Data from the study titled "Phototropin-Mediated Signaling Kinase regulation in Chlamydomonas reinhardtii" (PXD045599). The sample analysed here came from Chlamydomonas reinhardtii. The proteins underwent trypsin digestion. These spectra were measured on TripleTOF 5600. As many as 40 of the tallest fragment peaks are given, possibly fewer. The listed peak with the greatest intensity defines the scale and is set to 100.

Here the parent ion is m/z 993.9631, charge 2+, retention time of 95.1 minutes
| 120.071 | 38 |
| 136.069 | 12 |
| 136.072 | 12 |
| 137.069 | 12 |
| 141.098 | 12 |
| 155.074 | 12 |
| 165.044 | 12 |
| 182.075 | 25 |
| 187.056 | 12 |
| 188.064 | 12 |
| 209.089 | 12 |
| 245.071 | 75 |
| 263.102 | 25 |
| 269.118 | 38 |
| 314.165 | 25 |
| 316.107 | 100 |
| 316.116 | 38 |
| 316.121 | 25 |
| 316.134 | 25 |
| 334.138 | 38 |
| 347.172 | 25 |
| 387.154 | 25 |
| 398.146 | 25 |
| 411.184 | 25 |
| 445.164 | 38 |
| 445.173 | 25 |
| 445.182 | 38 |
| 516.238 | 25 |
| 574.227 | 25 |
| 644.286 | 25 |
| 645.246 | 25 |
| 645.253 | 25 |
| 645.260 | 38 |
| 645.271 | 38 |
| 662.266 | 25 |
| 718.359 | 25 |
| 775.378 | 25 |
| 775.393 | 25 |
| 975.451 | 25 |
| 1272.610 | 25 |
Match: QAFDEAIAELDSLGEESY
Probability: 75%
Assignments:
  269.118 y2
  347.172 b3
  662.266 b6
  775.378 b7
  975.451 b9
  445.173 b4-NH3
  574.227 b5-NH3
  644.286 b6-H2O
  645.253 b6-NH3
  1272.610 b12-H2O